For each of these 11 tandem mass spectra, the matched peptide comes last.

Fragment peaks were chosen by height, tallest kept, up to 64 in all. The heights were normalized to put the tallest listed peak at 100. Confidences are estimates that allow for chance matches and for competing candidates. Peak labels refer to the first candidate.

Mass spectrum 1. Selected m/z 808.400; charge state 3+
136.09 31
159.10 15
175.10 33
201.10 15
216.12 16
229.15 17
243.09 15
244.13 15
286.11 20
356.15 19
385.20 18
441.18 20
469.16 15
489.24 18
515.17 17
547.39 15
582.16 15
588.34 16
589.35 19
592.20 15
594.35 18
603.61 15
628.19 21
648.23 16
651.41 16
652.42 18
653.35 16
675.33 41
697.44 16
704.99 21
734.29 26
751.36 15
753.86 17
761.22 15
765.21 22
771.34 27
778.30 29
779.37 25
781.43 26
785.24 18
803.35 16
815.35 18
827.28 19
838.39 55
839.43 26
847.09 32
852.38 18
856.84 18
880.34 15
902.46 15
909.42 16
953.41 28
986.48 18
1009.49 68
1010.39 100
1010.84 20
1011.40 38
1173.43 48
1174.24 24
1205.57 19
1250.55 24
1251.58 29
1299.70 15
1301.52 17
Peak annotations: 136.09 [imm(Y)], 159.10 [imm(W)], 175.10 [y1], 286.11 [y2-NH3], 489.24 [y3], 588.34 [y4], 651.41 [y10 2+], 652.42 [b6], 675.33 [y5], 765.21 [y12 2+], 781.43 [b7], 838.39 [y6], 839.43 [y6 13C], 909.42 [b16-H2O 2+], 953.41 [y7], 1009.49 [b9], 1010.39 [y8], 1173.43 [y9], 1174.24 [y9 13C], 1250.55 [b11], 1301.52 [y10]
Proposed sequence: KPSPLEELDIQYGDYSVWQR (confidence 0.99)
Source protein: AMP-dependent synthetase and ligase (Tery_3820, Q10Y10)

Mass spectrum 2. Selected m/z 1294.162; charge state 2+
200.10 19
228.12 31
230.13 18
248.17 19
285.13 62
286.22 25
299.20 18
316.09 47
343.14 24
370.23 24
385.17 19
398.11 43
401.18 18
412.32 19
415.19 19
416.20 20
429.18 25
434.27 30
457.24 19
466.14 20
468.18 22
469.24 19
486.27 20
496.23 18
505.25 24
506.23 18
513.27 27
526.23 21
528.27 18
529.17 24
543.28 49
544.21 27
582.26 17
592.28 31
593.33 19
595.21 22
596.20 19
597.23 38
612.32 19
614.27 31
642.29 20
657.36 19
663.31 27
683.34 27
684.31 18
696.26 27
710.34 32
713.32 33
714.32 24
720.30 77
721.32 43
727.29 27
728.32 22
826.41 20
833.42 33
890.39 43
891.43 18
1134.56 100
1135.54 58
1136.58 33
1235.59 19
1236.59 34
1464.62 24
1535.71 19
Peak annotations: 230.13 [y2-H2O], 248.17 [y2], 285.13 [b3], 370.23 [a4], 398.11 [b4], 416.20 [y3-H2O], 434.27 [y3], 496.23 [b5-NH3], 505.25 [y4], 513.27 [b5], 592.28 [y5], 614.27 [a6], 642.29 [b6], 663.31 [y6], 696.26 [b7-NH3], 713.32 [b7], 720.30 [y7], 721.32 [y7 13C], 826.41 [b8], 833.42 [y8], 890.39 [y9], 891.43 [y9 13C], 1134.56 [y11], 1135.54 [y11 13C], 1235.59 [y12]
Proposed sequence: VANIDEAINLANNTPFGLGASAWTK (confidence 0.99)
Source protein: Aldehyde dehydrogenase (Tery_1926, Q113Z3)

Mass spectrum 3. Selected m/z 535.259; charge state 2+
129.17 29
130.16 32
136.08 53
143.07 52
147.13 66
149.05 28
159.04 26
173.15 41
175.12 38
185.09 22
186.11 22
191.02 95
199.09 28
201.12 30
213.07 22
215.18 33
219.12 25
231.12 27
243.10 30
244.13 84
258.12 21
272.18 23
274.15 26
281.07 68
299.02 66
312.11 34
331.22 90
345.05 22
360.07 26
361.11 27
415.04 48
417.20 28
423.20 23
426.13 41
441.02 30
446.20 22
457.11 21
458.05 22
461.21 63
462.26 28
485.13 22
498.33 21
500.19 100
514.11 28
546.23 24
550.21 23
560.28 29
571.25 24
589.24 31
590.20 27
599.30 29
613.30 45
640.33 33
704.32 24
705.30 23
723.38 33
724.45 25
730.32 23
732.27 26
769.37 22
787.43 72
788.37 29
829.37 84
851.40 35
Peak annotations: 129.17 [y1-H2O], 147.13 [y1], 191.02 [a2], 201.12 [b2-H2O], 219.12 [b2], 244.13 [y2], 331.22 [y3], 426.13 [y7 2+], 704.32 [y6], 851.40 [y7]
Proposed sequence: SMM(+15.99)M(+15.99)LLSPK (confidence 0.98)
Source protein: Translation initiation factor IF-3 (infC, Q117J9)

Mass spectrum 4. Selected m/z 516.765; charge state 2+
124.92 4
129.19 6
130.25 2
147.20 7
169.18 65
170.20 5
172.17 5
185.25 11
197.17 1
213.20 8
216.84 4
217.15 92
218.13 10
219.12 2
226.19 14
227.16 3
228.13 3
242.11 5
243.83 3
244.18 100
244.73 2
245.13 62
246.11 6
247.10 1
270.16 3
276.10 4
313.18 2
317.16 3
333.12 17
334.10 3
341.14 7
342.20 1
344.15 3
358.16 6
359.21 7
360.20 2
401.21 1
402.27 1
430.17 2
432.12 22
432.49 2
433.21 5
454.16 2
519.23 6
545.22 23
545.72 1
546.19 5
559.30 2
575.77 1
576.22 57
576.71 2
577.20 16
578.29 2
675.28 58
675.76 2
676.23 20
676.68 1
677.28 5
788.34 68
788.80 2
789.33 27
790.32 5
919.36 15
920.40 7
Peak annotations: 147.20 [y1], 217.15 [a2], 226.19 [y2-H2O], 244.18 [y2], 358.16 [b3], 359.21 [y3], 360.20 [y3 13C], 519.23 [y4], 576.22 [y5], 675.28 [y6], 788.34 [y7], 919.36 [y8], 920.40 [y8 13C]
Proposed sequence: IMIVGC(+57.02)DPK (confidence 0.99)
Source protein: Nitrogenase iron protein (nifH, O34106)

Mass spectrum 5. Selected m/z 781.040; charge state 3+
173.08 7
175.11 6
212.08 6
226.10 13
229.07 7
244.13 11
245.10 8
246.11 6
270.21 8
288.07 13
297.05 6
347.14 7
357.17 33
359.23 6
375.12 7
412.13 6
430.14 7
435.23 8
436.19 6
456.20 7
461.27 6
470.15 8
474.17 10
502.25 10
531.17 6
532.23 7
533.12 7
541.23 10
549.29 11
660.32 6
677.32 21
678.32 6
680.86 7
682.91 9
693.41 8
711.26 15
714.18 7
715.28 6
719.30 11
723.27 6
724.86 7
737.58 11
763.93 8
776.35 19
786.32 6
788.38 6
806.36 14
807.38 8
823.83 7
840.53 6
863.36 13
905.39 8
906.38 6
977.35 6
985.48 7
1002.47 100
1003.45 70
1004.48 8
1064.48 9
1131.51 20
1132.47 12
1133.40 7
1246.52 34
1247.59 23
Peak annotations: 229.07 [b2], 288.07 [y6 2+], 357.17 [b3], 456.20 [b4], 461.27 [y5], 682.91 [b14 2+], 719.30 [y8], 776.35 [y9], 840.53 [b18 2+], 863.36 [y10], 977.35 [y11], 1064.48 [y12]
Proposed sequence: LDQVPGGYVGSGFSNSGGSNGASVK (confidence 0.90)
Source protein: Phycobiliprotein ApcE (Tery_2209, Q112Y6)

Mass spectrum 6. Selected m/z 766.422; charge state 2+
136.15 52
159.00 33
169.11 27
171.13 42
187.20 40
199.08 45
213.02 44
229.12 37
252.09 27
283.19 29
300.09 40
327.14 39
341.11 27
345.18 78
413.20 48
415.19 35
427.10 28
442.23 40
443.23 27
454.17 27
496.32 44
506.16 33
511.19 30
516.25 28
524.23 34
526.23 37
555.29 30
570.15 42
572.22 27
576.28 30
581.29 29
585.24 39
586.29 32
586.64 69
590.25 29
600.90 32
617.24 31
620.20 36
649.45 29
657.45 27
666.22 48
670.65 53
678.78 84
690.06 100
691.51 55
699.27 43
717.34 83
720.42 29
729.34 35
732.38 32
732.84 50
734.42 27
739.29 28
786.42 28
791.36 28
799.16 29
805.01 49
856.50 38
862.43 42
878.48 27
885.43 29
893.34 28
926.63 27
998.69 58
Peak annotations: 136.15 [imm(Y)], 171.13 [a2], 199.08 [b2], 345.18 [y3], 516.25 [b5-H2O], 581.29 [y10 2+], 699.27 [y6], 786.42 [y7], 885.43 [y8], 998.69 [y9]
Proposed sequence: TPDGYLVSLLQPTK (confidence 0.99)
Source protein: Glyoxalase/bleomycin resistance protein/dioxygenase (Tery_0420, Q119E2)

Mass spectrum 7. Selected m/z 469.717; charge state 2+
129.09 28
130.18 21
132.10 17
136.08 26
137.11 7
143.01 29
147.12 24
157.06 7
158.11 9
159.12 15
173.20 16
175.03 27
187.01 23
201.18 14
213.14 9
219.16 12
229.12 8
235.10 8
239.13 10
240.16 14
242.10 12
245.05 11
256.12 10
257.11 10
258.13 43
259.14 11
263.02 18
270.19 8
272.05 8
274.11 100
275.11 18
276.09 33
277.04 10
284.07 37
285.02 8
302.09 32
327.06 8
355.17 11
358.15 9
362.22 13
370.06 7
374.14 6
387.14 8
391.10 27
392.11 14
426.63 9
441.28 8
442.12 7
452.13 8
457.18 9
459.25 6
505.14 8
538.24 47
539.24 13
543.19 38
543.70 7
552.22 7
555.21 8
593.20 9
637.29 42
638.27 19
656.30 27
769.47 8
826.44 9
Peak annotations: 129.09 [y1-H2O], 147.12 [y1], 159.12 [imm(W)], 258.13 [y2-H2O], 274.11 [a2], 276.09 [y2], 284.07 [b2-H2O], 302.09 [b2], 374.14 [y3-NH3], 391.10 [y3], 538.24 [y4], 539.24 [y4 13C], 637.29 [y5], 638.27 [y5 13C]
Proposed sequence: DWVFDEK (confidence 0.99)
Source protein: DNA-directed RNA polymerase subunit beta (rpoB, Q110H1)

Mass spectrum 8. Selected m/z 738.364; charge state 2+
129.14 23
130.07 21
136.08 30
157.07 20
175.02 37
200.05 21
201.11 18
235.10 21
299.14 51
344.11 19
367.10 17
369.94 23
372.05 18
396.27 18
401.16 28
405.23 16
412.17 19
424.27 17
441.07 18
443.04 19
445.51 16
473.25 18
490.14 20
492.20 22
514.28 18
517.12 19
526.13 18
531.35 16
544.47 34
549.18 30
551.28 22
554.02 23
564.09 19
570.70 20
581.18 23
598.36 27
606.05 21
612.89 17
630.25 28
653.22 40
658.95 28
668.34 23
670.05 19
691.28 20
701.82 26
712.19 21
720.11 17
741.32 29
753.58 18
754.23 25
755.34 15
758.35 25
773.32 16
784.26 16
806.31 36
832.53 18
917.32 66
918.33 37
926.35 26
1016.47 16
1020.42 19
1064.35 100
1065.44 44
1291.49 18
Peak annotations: 136.08 [imm(Y)], 157.07 [a2 or y1-H2O], 175.02 [y1], 299.14 [b3], 412.17 [b4], 490.14 [y4], 531.35 [a5], 653.22 [y5], 754.23 [y6], 755.34 [y6 13C], 806.31 [b7-NH3], 917.32 [y7], 918.33 [y7 13C], 1064.35 [y8], 1065.44 [y8 13C], 1291.49 [y10]
Proposed sequence: LANIFYTYGEER (confidence 0.99)
Source protein: Ribosomal RNA small subunit methyltransferase H (rsmH, Q10VG1)

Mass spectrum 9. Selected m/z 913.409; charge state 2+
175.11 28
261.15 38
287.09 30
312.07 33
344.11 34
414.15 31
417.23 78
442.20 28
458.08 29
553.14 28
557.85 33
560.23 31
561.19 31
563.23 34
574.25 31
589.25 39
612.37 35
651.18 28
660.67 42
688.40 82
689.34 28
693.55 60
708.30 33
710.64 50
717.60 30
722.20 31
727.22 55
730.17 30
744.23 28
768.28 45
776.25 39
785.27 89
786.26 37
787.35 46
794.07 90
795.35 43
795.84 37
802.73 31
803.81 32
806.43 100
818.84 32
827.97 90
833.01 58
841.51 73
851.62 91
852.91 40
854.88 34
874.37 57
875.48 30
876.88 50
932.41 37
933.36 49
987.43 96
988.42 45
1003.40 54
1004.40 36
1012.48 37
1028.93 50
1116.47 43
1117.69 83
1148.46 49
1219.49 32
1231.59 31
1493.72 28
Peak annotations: 175.11 [y1], 417.23 [y4], 458.08 [y9-H2O 2+], 574.25 [y11 2+], 589.25 [y6], 651.18 [a8], 688.40 [y7], 689.34 [y7 13C], 785.27 [y8], 786.26 [y8 13C], 932.41 [y9]
Proposed sequence: GDGSFGSATNFPVGDGANR (confidence 0.90)
Source protein: Na-Ca exchanger/integrin-beta4 (Tery_4498, Q10W90)

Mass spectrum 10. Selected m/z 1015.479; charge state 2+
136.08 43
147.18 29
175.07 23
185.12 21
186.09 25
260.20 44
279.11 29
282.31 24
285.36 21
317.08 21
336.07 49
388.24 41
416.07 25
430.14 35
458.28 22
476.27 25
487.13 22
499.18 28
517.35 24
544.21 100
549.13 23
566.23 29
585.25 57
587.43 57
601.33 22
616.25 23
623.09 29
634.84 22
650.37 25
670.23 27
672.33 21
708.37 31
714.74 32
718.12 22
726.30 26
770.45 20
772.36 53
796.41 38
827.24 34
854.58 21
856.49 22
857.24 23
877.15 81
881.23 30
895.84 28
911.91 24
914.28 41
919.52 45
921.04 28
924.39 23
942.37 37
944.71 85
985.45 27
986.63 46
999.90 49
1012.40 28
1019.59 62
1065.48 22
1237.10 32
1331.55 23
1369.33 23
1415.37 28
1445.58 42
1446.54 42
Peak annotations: 136.08 [imm(Y)], 147.18 [y1], 260.20 [y2], 487.13 [b4], 544.21 [b5], 585.25 [y5], 772.36 [y13 2+], 856.49 [y7], 942.37 [b16 2+], 985.45 [y8], 1445.58 [b12], 1446.54 [b12 13C]
Proposed sequence: (-17.03)-QPYDGWSLDERDPEVIK (confidence 0.99)
Source protein: Phospholipid/glycerol acyltransferase (Tery_2931, Q110H9)

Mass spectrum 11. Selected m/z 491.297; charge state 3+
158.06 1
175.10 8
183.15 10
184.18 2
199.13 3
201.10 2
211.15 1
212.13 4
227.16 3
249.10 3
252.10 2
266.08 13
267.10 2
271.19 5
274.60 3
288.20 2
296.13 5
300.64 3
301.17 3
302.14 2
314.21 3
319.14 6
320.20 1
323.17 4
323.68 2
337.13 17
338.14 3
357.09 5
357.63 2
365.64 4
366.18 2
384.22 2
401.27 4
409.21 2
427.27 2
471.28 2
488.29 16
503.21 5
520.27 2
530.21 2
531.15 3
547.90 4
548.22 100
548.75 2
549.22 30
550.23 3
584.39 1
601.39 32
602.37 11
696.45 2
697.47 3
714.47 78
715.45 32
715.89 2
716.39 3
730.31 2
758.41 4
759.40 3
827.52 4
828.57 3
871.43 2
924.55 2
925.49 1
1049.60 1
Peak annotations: 175.10 [y1], 201.10 [y3 2+], 249.10 [b2-NH3], 266.08 [b2], 271.19 [y2-NH3], 274.60 [b5 2+], 288.20 [y2], 301.17 [y5 2+], 319.14 [b3-H2O], 323.17 [b6 2+], 337.13 [b3], 357.63 [y6 2+], 401.27 [y3], 471.28 [y4-NH3], 488.29 [y4], 548.22 [b5], 601.39 [y5], 602.37 [y5 13C], 697.47 [y6-NH3], 714.47 [y6], 715.45 [y6 13C], 758.41 [b7], 827.52 [y7], 828.57 [y7 13C], 871.43 [b8], 924.55 [y8], 925.49 [y8 13C]
Proposed sequence: HQAPNPILISILR (confidence 0.99)
Source protein: Thioesterase (Tery_1343, Q116B6)

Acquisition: Sample from Trichodesmium erythraeum IMS101. Recorded for this sample: strain: IMS101. Proteins were proteolysed with trypsin. Measurements were performed with Orbitrap Fusion as the instrument. Low-resolution MS/MS; allow 0.5 m/z on fragment masses.